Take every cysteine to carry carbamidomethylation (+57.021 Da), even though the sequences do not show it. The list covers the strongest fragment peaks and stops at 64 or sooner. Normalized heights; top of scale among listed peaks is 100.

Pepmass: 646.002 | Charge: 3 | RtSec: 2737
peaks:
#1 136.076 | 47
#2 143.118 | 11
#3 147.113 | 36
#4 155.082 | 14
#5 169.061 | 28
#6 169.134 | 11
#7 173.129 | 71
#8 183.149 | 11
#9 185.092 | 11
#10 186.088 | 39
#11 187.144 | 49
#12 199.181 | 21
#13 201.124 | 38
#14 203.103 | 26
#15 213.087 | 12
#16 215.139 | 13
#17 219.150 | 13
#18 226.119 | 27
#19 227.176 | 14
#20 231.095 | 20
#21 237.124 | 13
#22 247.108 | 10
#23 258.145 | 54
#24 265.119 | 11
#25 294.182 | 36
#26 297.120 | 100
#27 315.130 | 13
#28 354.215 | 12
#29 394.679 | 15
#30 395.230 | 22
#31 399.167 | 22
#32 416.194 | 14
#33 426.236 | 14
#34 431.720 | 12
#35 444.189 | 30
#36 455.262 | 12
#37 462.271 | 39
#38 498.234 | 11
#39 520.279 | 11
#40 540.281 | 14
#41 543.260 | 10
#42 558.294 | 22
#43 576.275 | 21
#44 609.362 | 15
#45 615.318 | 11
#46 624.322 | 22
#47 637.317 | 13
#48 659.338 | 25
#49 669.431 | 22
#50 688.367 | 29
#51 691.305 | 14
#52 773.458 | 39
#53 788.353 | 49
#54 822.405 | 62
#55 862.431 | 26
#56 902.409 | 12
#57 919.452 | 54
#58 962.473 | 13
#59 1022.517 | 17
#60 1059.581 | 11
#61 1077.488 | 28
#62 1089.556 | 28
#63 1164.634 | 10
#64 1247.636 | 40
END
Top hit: EGQFVKPQTVYTYTFK
Probability: 99%
Other possibilities: none close
PTMs: none | Molecular formula: C92H134N20O26 | Explained intensity: 38% | Backbone bonds with an ion: 10 of 15 | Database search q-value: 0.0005 | Observed mass: 1934.984 Da | Order taken from the database: E1-Q3, F4-V5, P7-Q8, T9-V10
Annotation:
  147.113 y_1 +K
  294.182 y_2 +F
  395.230 y_3 +T
  558.294 y_4 +Y
  659.338 y_5 +T
  822.405 y_6 +Y
  1022.517 y_8 +TV
  1247.636 y_10 +PQ
  624.322 y_10 2+
  688.367 y_11 2+ +K
  315.130 b_3 +EGQ
  540.281 y_4-H2O
  615.318 y_10-H2O 2+
  169.061 b_2-H2O
  297.120 b_3-H2O
  444.189 b_4-H2O
  543.260 b_5-H2O
  354.215 internal KPQ
  426.236 internal PQTV
  455.262 internal KPQT
  136.076 imm Y

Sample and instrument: The digest was prepared with trypsin. Fragmentation method: HCD.